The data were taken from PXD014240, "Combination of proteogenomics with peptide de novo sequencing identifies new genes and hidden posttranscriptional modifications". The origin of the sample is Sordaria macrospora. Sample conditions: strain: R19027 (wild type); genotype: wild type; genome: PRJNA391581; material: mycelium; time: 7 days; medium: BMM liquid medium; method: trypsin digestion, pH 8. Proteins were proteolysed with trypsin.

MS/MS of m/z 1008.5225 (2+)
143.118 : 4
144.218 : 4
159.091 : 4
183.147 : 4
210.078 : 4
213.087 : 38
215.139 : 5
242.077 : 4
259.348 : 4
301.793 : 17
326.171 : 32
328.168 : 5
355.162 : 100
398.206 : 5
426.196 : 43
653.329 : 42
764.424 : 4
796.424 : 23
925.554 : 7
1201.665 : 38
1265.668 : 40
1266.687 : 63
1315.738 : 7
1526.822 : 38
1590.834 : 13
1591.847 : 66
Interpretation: SN(-nh3)GLAPDLPEDLYM(ox)LIKK (35%); anything else (65%)
Peak labels:
b4	355.16
b5	426.20
y10	1265.67
internal-PDL	326.17
y13	1590.83
b3	242.08